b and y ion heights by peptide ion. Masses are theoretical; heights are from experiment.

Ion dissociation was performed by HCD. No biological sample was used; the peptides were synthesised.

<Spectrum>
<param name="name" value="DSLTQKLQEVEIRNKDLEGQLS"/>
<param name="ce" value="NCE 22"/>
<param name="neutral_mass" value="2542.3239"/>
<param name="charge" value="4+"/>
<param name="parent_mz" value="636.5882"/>
<mzs>106.050 203.066 219.134 316.150 393.721 417.198 457.751 522.272 571.806 624.334 636.328 636.849 667.032 673.352 692.870 701.370 709.718 743.401 750.904 775.740 781.096 786.436 813.434 815.426 879.455</mzs>
<intensities>5.4 3.6 3.1 1.0 0.4 0.9 0.8 0.9 0.6 1.1 100.0 54.2 1.2 0.5 0.5 1.3 4.0 19.5 1.1 7.5 9.6 0.6 8.2 2.4 0.9</intensities>
<assignment>"y1+" "b2+" "y2+" "b3+" "b7++" "b4+" "b8++" "b9++" "b10++" "y16+++" "b11++" "y11++" "y17+++" "b6+" "b12++" "y12++" "y18+++" "y19+++" "y13++" "b20+++" "y20+++" "b7+" "b21+++" "y14++" "y15++"</assignment>
</Spectrum>

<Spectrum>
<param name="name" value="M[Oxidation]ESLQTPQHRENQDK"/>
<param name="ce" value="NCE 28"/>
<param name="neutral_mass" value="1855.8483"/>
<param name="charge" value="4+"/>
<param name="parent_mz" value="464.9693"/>
<mzs>147.113 277.085 364.117 384.523 395.196 418.206 463.726 477.201 498.587 527.597 527.755 576.281 626.805 690.834 747.376</mzs>
<intensities>6.7 7.2 3.1 23.2 2.8 8.1 11.5 6.2 3.5 5.0 6.3 100.0 25.3 11.5 2.4</intensities>
<assignment>"y1+" "b2+" "b3+" "y9+++" "y6++" "y10+++" "y7++" "b4+" "y12+++" "y13+++" "y8++" "y9++" "y10++" "y11++" "y12++"</assignment>
</Spectrum>

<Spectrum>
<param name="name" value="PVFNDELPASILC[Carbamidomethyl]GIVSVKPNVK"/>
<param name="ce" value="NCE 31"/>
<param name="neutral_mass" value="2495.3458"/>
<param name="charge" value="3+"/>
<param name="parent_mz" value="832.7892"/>
<mzs>147.113 197.128 246.181 344.197 435.774 457.277 458.240 520.827 573.267 585.372 600.842 657.384 684.440 702.309 771.472 815.393 841.487 870.541 898.029 962.550 1020.064 1020.545 1040.646 1070.515 1126.093 1150.620 1183.599 1200.677 1296.683 1313.761 1681.967</mzs>
<intensities>14.7 47.9 3.6 14.6 18.4 66.1 7.1 10.7 22.2 24.9 17.7 18.6 9.9 17.6 53.7 56.5 100.0 67.6 15.7 14.4 10.6 12.0 38.3 29.8 11.7 22.6 21.8 45.9 9.7 18.9 8.1</intensities>
<assignment>"y1+" "b2+" "y2+" "b3+" "y8++" "y4+" "b4+" "y10++" "b5+" "y5+" "y11++" "y12++" "y6+" "b6+" "y7+" "b7+" "y16++" "y8+" "y17++" "y18++" "y19++" "b19++" "y10+" "b10+" "b21++" "y21++" "b11+" "y11+" "b12+" "y12+" "y16+"</assignment>
</Spectrum>

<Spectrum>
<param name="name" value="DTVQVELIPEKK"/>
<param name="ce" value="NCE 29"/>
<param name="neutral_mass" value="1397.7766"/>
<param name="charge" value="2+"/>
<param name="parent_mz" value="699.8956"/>
<mzs>147.113 217.082 275.208 316.150 404.250 444.209 478.295 501.303 542.324 543.277 591.858 614.387 642.382 672.320 727.471 785.404 856.514 898.488 955.582 1083.641 1182.709</mzs>
<intensities>4.3 16.4 16.9 9.8 2.3 16.0 1.0 100.0 8.4 9.5 10.7 13.7 2.8 9.3 13.8 8.5 41.8 3.6 39.8 21.8 4.5</intensities>
<assignment>"y1+" "b2+" "y2+" "b3+" "y3+" "b4+" "y8++" "y4+" "y9++" "b5+" "y10++" "y5+" "y11++" "b6+" "y6+" "b7+" "y7+" "b8+" "y8+" "y9+" "y10+"</assignment>
</Spectrum>

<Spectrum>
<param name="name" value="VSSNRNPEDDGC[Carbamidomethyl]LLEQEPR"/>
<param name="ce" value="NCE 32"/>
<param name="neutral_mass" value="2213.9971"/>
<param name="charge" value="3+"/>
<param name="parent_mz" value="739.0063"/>
<mzs>175.119 187.108 272.172 386.203 401.214 500.228 529.273 544.284 557.742 586.252 658.315 658.327 666.268 755.379 771.400 779.346 779.352 884.484 999.449 1014.956 1044.514 1058.472 1101.536 1114.476 1171.497 1216.563</mzs>
<intensities>16.6 16.0 57.0 3.6 10.5 4.3 39.0 8.1 6.3 5.0 100.0 100.0 8.8 4.9 82.9 6.9 6.9 34.0 19.9 14.6 10.8 17.6 16.2 8.0 14.2 10.9</intensities>
<assignment>"y1+" "b2+" "y2+" "y6++" "y3+" "b9++" "y4+" "b5+" "b10++" "b11++" "y5+" "b6+" "b12++" "b7+" "y6+" "y13++" "b14++" "y7+" "b9+" "y17++" "y8+" "y18++" "y9+" "b10+" "b11+" "y10+"</assignment>
</Spectrum>

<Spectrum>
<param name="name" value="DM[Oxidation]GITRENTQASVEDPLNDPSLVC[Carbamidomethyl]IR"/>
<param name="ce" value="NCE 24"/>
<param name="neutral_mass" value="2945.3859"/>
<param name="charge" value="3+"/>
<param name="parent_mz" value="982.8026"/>
<mzs>175.119 422.739 448.234 547.302 581.761 617.280 642.342 660.386 660.796 699.856 747.418 832.365 844.471 933.409 959.498 1034.457 1073.541 1162.516 1233.553 1283.678 1320.585 1419.653 1527.747 1548.696 1663.723</mzs>
<intensities>16.4 6.5 49.1 24.7 14.7 19.5 59.5 7.9 10.7 10.0 8.8 19.2 100.0 10.4 42.5 13.3 35.4 20.8 18.0 47.3 13.3 13.5 17.8 8.9 28.1</intensities>
<assignment>"y1+" "y7++" "y3+" "y4+" "b10++" "b11++" "y11++" "y5+" "b12++" "y12++" "y6+" "b15++" "y7+" "b8+" "y8+" "b9+" "y9+" "b10+" "b11+" "y11+" "b12+" "b13+" "y13+" "b14+" "b15+"</assignment>
</Spectrum>

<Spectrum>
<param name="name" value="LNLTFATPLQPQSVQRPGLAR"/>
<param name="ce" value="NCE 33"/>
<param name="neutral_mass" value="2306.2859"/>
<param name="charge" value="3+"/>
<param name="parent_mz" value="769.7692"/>
<mzs>175.119 228.134 341.218 442.266 513.314 589.334 604.847 660.372 668.876 725.418 761.419 773.944 824.468 859.987 933.521 975.034 984.045 1040.587 1208.686</mzs>
<intensities>15.5 65.2 10.9 6.5 7.5 2.8 11.7 3.9 5.1 3.0 5.6 100.0 43.0 73.7 71.0 5.4 54.8 16.5 5.3</intensities>
<assignment>"y1+" "b2+" "b3+" "b4+" "y5+" "b5+" "y11++" "b6+" "y12++" "y13++" "b7+" "y14++" "y15++" "y16++" "y17++" "b18++" "y18++" "y19++" "y11+"</assignment>
</Spectrum>

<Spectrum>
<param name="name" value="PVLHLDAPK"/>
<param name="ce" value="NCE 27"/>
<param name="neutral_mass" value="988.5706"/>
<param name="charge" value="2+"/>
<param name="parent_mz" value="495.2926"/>
<mzs>147.113 197.128 244.166 310.213 315.203 340.690 373.713 397.232 430.230 446.766 447.271 543.314 675.382 680.373 746.420 793.457 892.525</mzs>
<intensities>49.4 97.3 77.0 25.5 52.4 24.0 17.9 49.4 17.6 34.1 30.2 25.5 42.1 67.1 70.1 100.0 34.5</intensities>
<assignment>"y1+" "b2+" "y2+" "b3+" "y3+" "y6++" "b7++" "y7++" "y4+" "y8++" "b4+" "y5+" "b6+" "y6+" "b7+" "y7+" "y8+"</assignment>
</Spectrum>

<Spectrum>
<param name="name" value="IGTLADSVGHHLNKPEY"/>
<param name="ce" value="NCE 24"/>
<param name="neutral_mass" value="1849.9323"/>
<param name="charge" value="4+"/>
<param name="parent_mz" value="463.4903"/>
<mzs>171.113 182.081 272.160 365.517 382.203 385.245 398.540 408.177 427.551 450.732 456.282 465.893 489.572 519.262 527.267 536.271 544.778 547.773 557.293 560.950 571.309 579.957 597.307 640.823 650.314 658.341 658.341 698.336 722.389 733.855 763.398 790.397 900.457 1094.538</mzs>
<intensities>16.1 12.9 13.9 3.6 1.9 12.5 9.3 15.1 22.9 8.9 7.6 19.7 9.4 8.2 35.6 3.5 1.7 100.0 2.9 23.1 10.4 92.9 35.6 46.1 4.9 7.5 7.5 57.7 0.8 71.5 4.5 25.5 4.8 0.7</intensities>
<assignment>"b2+" "y1+" "b3+" "y9+++" "y6++" "b4+" "y10+++" "y3+" "y11+++" "y7++" "b5+" "y12+++" "y13+++" "y8++" "y14+++" "y4+" "b11++" "y9++" "b16+++" "y15+++" "b6+" "y16+++" "y10++" "y11++" "y5+" "b7+" "b13++" "y12++" "b14++" "y13++" "y6+" "y14++" "y7+" "y9+"</assignment>
</Spectrum>

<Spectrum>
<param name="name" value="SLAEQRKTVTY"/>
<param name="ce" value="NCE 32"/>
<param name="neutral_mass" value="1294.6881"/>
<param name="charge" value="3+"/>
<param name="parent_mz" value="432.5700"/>
<mzs>182.081 201.123 283.129 384.224 407.233 448.253 457.756 512.775 548.293 604.835 611.340 767.441 813.458 895.500 914.505</mzs>
<intensities>78.6 33.0 50.8 5.0 10.2 10.7 12.6 11.0 100.0 6.1 4.2 3.8 28.2 5.9 11.9</intensities>
<assignment>"y1+" "b2+" "y2+" "y6++" "b7++" "y7++" "b8++" "y8++" "y9++" "y10++" "y5+" "y6+" "b7+" "y7+" "b8+"</assignment>
</Spectrum>

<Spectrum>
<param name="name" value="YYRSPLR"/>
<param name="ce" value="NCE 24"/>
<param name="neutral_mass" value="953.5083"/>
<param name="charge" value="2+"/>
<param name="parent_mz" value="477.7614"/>
<mzs>175.119 288.203 314.698 327.134 334.164 385.256 390.706 396.230 472.288 483.235 570.267 628.389 780.404</mzs>
<intensities>100.0 2.6 4.7 10.3 4.5 12.9 4.7 5.2 40.0 22.9 8.8 2.3 93.7</intensities>
<assignment>"y1+" "y2+" "y5++" "b2+" "b5++" "y3+" "b6++" "y6++" "y4+" "b3+" "b4+" "y5+" "b6+"</assignment>
</Spectrum>

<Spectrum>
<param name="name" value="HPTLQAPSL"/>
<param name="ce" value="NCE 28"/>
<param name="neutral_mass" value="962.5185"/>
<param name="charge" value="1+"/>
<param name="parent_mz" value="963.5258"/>
<mzs>235.119 316.187 336.167 387.224 449.251 515.282 577.309 648.346 729.414 826.467</mzs>
<intensities>71.9 54.4 5.3 25.7 17.0 9.4 35.2 100.0 16.1 33.8</intensities>
<assignment>"b2+" "y3+" "b3+" "y4+" "b4+" "y5+" "b5+" "b6+" "y7+" "y8+"</assignment>
</Spectrum>

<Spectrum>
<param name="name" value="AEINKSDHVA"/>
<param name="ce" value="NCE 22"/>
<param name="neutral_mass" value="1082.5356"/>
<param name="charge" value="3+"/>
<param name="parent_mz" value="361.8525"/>
<mzs>189.123 201.087 385.693 442.235 448.217 497.751 506.757 528.241 656.336 770.379</mzs>
<intensities>8.4 28.1 26.1 100.0 9.6 33.3 43.0 10.9 10.3 11.3</intensities>
<assignment>"y2+" "b2+" "y7++" "y8++" "b8++" "b9++" "y9++" "y5+" "y6+" "y7+"</assignment>
</Spectrum>

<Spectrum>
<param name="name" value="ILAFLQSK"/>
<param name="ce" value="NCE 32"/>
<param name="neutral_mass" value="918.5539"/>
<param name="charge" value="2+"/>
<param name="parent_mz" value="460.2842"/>
<mzs>147.113 227.175 234.145 298.213 362.203 445.281 475.287 622.356 693.393 806.477</mzs>
<intensities>2.2 34.9 13.2 3.8 19.8 3.3 23.8 26.0 100.0 27.8</intensities>
<assignment>"y1+" "b2+" "y2+" "b3+" "y3+" "b4+" "y4+" "y5+" "y6+" "y7+"</assignment>
</Spectrum>